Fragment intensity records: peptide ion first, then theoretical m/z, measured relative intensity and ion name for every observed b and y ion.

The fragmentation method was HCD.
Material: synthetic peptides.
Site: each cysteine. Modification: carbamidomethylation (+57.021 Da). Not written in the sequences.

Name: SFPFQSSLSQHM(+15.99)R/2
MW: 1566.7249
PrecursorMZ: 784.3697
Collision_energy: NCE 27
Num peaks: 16
175.119 2 y1
235.108 4 b2
332.160 4 b3
459.213 3 y3
545.259 4 y9(2+)
587.272 3 y4
618.793 6 y10(2+)
667.320 100 y11(2+)
674.304 7 y5
740.854 2 y12(2+)
787.388 4 y6
874.420 7 y7
961.452 12 y8
1089.511 7 y9
1236.579 5 y10
1333.632 7 y11

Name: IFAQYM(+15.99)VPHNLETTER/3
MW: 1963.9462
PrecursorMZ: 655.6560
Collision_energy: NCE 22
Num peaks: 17
175.119 1 y1
261.160 46 b2
332.197 10 b3
460.255 4 b4
500.246 1 y8(2+)
506.257 1 y4
548.773 8 y9(2+)
598.307 5 y10(2+)
623.319 1 b5
635.299 2 y5
671.825 11 y11(2+)
753.356 31 y12(2+)
817.386 20 y13(2+)
852.904 100 y14(2+)
862.427 1 y7
926.438 14 y15(2+)
1096.538 6 y9

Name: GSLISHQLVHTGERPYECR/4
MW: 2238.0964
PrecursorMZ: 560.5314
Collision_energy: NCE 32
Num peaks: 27
145.061 9 b2
175.119 8 y1
258.145 18 b3
335.150 14 y2
362.658 2 y5(2+)
371.229 3 b4
435.532 16 y10(3+)
440.708 3 y6(2+)
468.554 2 y11(3+)
506.249 4 y12(3+)
533.740 13 y8(2+)
536.799 2 b10(2+)
548.935 4 y13(3+)
584.264 48 y9(2+)
594.622 55 y14(3+)
623.632 100 y15(3+)
652.794 58 y10(2+)
661.327 51 y16(3+)
699.022 19 y17(3+)
702.328 39 y11(2+)
723.378 8 b7
724.308 8 y5
758.870 50 y12(2+)
822.899 75 y13(2+)
836.462 9 b8
891.429 4 y14(2+)
934.945 5 y15(2+)

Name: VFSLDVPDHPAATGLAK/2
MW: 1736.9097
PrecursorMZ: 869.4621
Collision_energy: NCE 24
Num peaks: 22
218.150 4 y2
247.144 6 b2
334.176 6 b3
447.260 3 b4
489.303 4 y5
539.288 9 y11(2+)
562.287 26 b5
588.822 14 y12(2+)
646.336 5 y13(2+)
661.356 17 b6
702.878 4 y14(2+)
728.430 14 y8
746.394 13 y15(2+)
819.928 6 y16(2+)
865.489 8 y9
1010.494 7 b9
1077.569 100 y11
1176.637 9 y12
1178.584 4 b11
1291.664 13 y13
1491.780 6 y15
1520.774 4 b15

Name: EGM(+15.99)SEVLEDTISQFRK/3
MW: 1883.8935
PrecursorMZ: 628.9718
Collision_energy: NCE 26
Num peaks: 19
147.113 4 y1
303.214 1 y2
333.190 2 y5(2+)
334.107 5 b3
440.256 7 y7(2+)
450.282 5 y3
497.769 8 y8(2+)
562.291 23 y9(2+)
578.341 2 y4
618.833 71 y10(2+)
665.373 19 y5
668.367 100 y11(2+)
732.888 42 y12(2+)
776.404 81 y13(2+)
778.457 5 y6
849.922 5 y14(2+)
879.505 6 y7
994.532 7 y8
1123.574 5 y9

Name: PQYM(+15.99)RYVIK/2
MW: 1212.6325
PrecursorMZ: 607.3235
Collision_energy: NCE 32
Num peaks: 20
147.113 96 y1
226.119 97 b2
260.197 59 y2
346.663 9 b5(2+)
359.265 5 y3
389.182 10 b3
428.195 65 b6(2+)
477.729 100 b7(2+)
494.768 4 y7(2+)
522.329 5 y4
534.271 25 b8(2+)
558.797 26 y8(2+)
678.430 9 y5
692.318 5 b5
825.465 11 y6
855.382 14 b6
954.450 69 b7
988.528 56 y7
1067.534 37 b8
1116.587 21 y8

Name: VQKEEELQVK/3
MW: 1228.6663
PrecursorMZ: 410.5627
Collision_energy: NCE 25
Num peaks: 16
147.113 23 y1
228.134 16 b2
246.181 16 y2
307.661 3 b5(2+)
356.229 6 b3
372.182 3 b6(2+)
374.240 13 y3
487.324 32 y4
501.777 100 y8(2+)
565.806 84 y9(2+)
616.366 19 y5
743.357 6 b6
745.409 16 y6
856.441 10 b7
874.452 39 y7
984.500 3 b8

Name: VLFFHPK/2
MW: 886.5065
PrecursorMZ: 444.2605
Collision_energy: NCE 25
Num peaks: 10
213.160 28 b2
244.166 10 y2
338.184 6 y5(2+)
360.228 2 b3
381.224 6 y3
394.726 9 y6(2+)
528.293 13 y4
644.355 2 b5
675.361 100 y5
788.445 22 y6

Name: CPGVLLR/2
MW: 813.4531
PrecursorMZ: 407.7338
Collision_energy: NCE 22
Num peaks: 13
175.119 14 y1
258.091 17 b2
279.192 1 y5(2+)
288.203 17 y2
315.112 13 b3
327.719 84 y6(2+)
401.287 80 y3
414.181 13 b4
500.355 18 y4
527.265 3 b5
557.377 100 y5
640.349 2 b6
654.430 39 y6

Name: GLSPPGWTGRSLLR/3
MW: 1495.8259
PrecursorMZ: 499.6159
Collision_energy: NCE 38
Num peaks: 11
171.113 14 b2
175.119 18 y1
258.145 5 b3
401.748 2 y7(2+)
488.319 2 y4
494.788 3 y8(2+)
523.299 19 y9(2+)
571.825 100 y10(2+)
620.352 29 y11(2+)
663.867 22 y12(2+)
1142.643 2 y10